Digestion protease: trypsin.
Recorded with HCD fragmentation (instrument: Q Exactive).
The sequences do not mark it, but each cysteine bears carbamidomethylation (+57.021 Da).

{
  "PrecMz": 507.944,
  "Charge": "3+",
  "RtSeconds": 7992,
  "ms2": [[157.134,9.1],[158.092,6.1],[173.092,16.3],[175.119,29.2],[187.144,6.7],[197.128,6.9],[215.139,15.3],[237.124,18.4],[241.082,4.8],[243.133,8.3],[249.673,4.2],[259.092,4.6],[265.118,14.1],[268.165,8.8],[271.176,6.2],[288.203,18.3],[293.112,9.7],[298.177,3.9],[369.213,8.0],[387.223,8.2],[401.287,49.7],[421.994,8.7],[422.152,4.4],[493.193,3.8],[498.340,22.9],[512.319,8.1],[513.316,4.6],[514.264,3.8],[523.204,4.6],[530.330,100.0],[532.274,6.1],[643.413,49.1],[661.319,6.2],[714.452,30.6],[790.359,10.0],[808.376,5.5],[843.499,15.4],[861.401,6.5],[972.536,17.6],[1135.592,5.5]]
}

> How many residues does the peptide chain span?
The peptide is 13 residues long.

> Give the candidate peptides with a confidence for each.
ATLTYEEALEILR - 99%

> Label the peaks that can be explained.
175.119 is y1; 288.203 is y2; 401.287 is y3; 530.330 is y4; 643.413 is y5; 714.452 is y6; 843.499 is y7; 972.536 is y8; 1135.592 is y9; 173.092 is b2; 387.223 is b4; 808.376 is b7; 158.092 is y1-NH3; 271.176 is y2-NH3; 512.319 is y4-H2O; 268.165 is b3-H2O; 369.213 is b4-H2O; 532.274 is b5-H2O; 661.319 is b6-H2O; 790.359 is b7-H2O; 861.401 is b8-H2O; 187.144 is internal-TL-CO; 197.128 is internal-TL-H2O; 215.139 is internal-TL; 237.124 is internal-TY-CO; 241.082 is internal-EE-H2O; 243.133 is internal-LE; 259.092 is internal-EE; 265.118 is internal-TY; 293.112 is internal-YE; 493.193 is internal-YEEA; 523.204 is internal-TYEE

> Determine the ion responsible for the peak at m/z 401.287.
The ion at m/z 401.287 is y3, corresponding to the last 3 residues (ILR), charge 1+.

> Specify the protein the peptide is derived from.
ATP synthase subunit alpha (atpA, O66907), residues 2 to 14.